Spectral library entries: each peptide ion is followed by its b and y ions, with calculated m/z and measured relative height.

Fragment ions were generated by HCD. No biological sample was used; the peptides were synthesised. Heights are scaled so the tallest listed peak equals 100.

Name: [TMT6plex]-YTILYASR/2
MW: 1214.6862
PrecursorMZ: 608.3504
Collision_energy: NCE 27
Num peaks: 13
175.119 98 y1
262.151 7 y2
333.188 8 y3
393.234 59 b1
494.281 24 b2
496.251 13 y4
607.365 28 b3
609.336 100 y5
720.449 55 b4
823.467 35 y7
883.513 30 b5
954.550 28 b6
1041.582 23 b7

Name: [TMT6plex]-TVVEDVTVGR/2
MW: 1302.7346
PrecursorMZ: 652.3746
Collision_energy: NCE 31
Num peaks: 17
175.119 16 y1
232.140 5 y2
331.218 22 b1
430.286 18 b2
432.257 4 y4
487.269 9 y9++
529.355 16 b3
531.325 87 y5
646.352 18 y6
658.397 19 b4
773.424 100 b5
775.394 12 y7
872.493 19 b6
874.463 25 y8
973.540 51 b7
1072.609 5 b8
1129.630 12 b9

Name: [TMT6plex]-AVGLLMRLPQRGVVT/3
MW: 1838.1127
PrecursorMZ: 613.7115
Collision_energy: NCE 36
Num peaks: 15
120.066 22 y1
219.134 33 y2
301.207 33 b1
400.276 22 b2
457.297 33 b3
485.807 89 b7++
542.349 33 b8++
570.381 100 b4
654.905 33 b10++
683.465 78 b5
720.429 11 y13++
756.436 78 y7
769.964 22 y14++
811.000 22 b13++
869.520 33 y8

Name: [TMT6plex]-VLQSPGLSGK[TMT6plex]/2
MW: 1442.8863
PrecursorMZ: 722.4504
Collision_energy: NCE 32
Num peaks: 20
329.239 88 b1
376.276 12 y1
394.247 4 y6++
433.297 19 y2
437.763 4 y7++
442.323 58 b2
520.329 31 y3
558.335 2 y9++
570.381 69 b3
633.413 7 y4
657.413 66 b4
690.435 18 y5
787.488 100 y6
811.488 5 b6
874.520 50 y7
924.572 9 b7
1002.578 20 y8
1011.604 5 b8
1068.625 3 b9
1115.662 34 y9

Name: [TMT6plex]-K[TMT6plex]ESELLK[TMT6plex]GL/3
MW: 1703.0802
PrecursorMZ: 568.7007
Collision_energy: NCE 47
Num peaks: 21
132.102 4 y1
189.123 2 y2
294.218 9 b1++
358.739 24 b2++
402.255 18 b3++
466.776 100 b4++
523.318 34 b5++
546.381 29 y3
559.337 5 y8++
579.860 11 b6++
587.428 7 b1
659.465 14 y4
716.471 5 b2
772.549 6 y5
803.503 4 b3
901.592 3 y6
932.545 21 b4
988.624 3 y7
1045.629 10 b5
1117.667 3 y8
1158.714 4 b6

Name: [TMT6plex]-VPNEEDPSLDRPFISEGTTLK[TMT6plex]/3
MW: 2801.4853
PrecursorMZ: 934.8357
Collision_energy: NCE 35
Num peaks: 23
329.239 82 b1
376.276 34 y1
489.360 9 y2
540.334 3 b3
590.407 6 y3
669.377 5 b4
691.455 3 y4
739.432 20 y11++
741.375 2 b11++
748.477 13 y5
798.419 6 b5
877.519 4 y6
913.446 47 b6
945.530 100 y15++
964.551 17 y7
1077.635 5 y8
1097.531 3 b8
1189.108 2 y19++
1224.704 2 y9
1237.634 26 y20++
1321.756 21 y10
1325.642 7 b10
1477.858 3 y11

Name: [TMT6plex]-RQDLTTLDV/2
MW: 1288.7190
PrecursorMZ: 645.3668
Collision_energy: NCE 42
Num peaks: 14
118.086 33 y1
233.113 71 y2
371.724 48 b4++
386.271 38 b1
422.248 90 b5++
472.772 95 b6++
514.330 10 b2
529.314 29 b7++
586.827 100 b8++
629.357 100 b3
742.441 19 b4
843.489 19 b5
944.536 24 b6
1172.647 10 b8

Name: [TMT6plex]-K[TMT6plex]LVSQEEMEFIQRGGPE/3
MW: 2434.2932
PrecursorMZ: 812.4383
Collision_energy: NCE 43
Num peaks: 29
148.060 7 y1
245.113 71 y2
294.218 79 b1++
302.135 8 y3
350.760 100 b2++
359.156 5 y4
400.294 75 b3++
443.810 51 b4++
507.839 43 b5++
515.257 18 y5
572.361 76 b6++
587.428 63 b1
636.882 93 b7++
643.316 22 y6
700.512 24 b2
702.402 24 b8++
756.400 25 y7
766.923 26 b9++
799.581 13 b3
840.458 5 b10++
886.613 10 b4
903.468 38 y8
1032.511 18 y9
1143.714 8 b6
1163.551 22 y10
1272.756 6 b7
1292.594 13 y11
1421.637 5 y12
1636.727 5 y14

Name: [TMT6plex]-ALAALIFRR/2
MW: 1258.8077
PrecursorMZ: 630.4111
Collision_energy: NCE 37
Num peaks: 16
175.119 100 y1
301.207 21 b1
331.220 2 y2
414.291 13 b2
478.288 3 y3
485.328 13 b3
543.355 17 b8++
556.366 25 b4
669.450 47 b5
704.457 2 y5
775.494 3 y6
782.534 34 b6
846.531 9 y7
929.602 21 b7
959.615 8 y8
1085.703 45 b8

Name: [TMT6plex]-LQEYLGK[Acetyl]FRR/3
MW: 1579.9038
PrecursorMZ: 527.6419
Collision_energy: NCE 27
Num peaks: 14
175.119 36 y1
239.648 5 y3++
343.254 6 b1
353.211 8 y5++
409.753 5 y6++
471.313 8 b2
478.288 5 y3
491.285 100 y7++
600.355 83 b3
619.836 11 y9++
703.903 44 b9++
705.415 13 y5
763.419 32 b4
876.503 4 b5

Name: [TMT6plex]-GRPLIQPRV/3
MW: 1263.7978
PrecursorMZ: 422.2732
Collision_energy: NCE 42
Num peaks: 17
118.086 6 y1
222.150 19 b2++
270.676 19 b3++
274.187 16 y2
327.218 100 b4++
371.240 74 y3
383.760 74 b5++
447.790 68 b6++
496.316 26 b7++
499.299 55 y4
540.346 6 b3
612.383 52 y5
653.430 32 b4
725.467 16 y6
766.514 16 b5
822.520 10 y7
894.572 6 b6

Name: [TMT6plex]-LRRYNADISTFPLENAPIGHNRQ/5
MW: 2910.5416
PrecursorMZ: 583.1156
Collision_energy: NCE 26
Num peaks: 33
147.076 19 y1
277.643 4 y4++
303.178 4 y2
306.154 11 y5++
362.696 3 y6++
373.547 27 b7+++
411.222 39 y7++
417.220 13 y3
440.252 11 b9+++
446.741 13 y8++
449.237 82 y12+++
473.935 22 b10+++
498.260 7 y13+++
503.762 16 y9++
522.958 17 b11+++
554.279 9 y4
555.309 7 b12+++
559.817 41 b7++
568.284 44 y10++
611.301 36 y5
624.826 43 y11++
636.018 6 b14+++
659.875 15 b9++
673.352 99 y12++
710.399 100 b10++
724.385 9 y6
746.886 4 y13++
783.933 92 b11++
821.438 56 y7
889.002 4 b13++
892.475 8 y8
1006.518 8 y9
1135.560 4 y10

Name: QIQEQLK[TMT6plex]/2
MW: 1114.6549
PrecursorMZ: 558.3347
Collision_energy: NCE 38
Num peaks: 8
242.150 19 b2
370.208 5 b3
376.276 100 y1
489.360 74 y2
499.251 4 b4
617.418 39 y3
746.461 39 y4
874.520 31 y5

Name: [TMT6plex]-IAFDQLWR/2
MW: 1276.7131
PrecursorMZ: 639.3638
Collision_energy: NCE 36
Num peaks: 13
175.119 81 y1
343.254 54 b1
361.198 8 y2
414.291 33 b2
474.282 5 y3
561.360 21 b3
602.341 100 y4
676.387 84 b4
717.368 7 y5
804.445 54 b5
864.436 16 y6
917.529 39 b6
935.473 41 y7